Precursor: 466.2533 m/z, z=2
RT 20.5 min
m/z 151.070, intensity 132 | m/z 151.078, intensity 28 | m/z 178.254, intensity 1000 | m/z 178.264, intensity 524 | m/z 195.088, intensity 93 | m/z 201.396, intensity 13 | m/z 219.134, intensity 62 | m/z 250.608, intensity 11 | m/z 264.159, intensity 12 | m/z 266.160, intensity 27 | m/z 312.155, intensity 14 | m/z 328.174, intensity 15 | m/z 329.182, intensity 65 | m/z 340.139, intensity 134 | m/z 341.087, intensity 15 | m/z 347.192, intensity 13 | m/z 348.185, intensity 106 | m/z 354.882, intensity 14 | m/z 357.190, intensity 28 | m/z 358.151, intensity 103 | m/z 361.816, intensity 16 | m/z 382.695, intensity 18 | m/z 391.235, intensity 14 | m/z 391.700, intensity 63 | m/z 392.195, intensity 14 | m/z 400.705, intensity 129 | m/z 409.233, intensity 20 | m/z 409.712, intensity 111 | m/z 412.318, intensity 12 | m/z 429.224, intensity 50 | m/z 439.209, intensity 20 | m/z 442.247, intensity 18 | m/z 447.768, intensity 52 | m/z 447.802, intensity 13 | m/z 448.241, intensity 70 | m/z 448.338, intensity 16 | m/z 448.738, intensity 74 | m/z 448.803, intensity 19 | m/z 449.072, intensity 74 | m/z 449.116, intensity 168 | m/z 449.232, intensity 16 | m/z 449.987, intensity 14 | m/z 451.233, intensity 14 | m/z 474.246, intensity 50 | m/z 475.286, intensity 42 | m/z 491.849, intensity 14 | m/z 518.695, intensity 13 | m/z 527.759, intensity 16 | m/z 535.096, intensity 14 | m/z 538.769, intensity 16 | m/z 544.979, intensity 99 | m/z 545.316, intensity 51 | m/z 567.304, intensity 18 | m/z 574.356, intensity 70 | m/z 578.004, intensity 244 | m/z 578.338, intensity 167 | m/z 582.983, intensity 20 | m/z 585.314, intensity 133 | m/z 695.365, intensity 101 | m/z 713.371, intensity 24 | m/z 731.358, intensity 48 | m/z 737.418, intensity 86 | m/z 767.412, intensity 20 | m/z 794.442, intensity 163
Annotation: 195.088 = b2; 219.134 = y2; 329.182 = y3-H2O; 340.139 = b3-H2O; 347.192 = y3; 348.185 = b6-H2O 2+; 357.190 = b6 2+; 358.151 = b3; 391.235 = internal YVK; 391.700 = b7-H2O 2+; 392.195 = b7-NH3 2+; 400.705 = b7 2+; 439.209 = b4-H2O; 475.286 = y4; 567.304 = b5-H2O; 574.356 = y5; 585.314 = b5; 695.365 = b6-H2O; 713.371 = b6; 737.418 = y6; 794.442 = y7
Peptide: HGYVKQSL (high, 99%)
Modifications: none
Calculated mass: 930.4923 Da
Precursor error: -0.3 ppm
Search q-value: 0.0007
Protein match: Glutathione S-transferase LANCL1 (LANCL1, O43813)
Precursor neutral mass: 930.492 Da

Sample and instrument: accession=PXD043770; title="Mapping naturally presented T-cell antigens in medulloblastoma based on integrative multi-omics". Sample source (organism): Homo sapiens. Recorded for this sample: material: brain tumor tissue; clinical group: medulloblastoma; extract: HLA class I immunoprecipitation (W6/32). The peptides were not produced by a protease digestion step. MS/MS on Orbitrap Fusion Lumos, fragmentation by CID.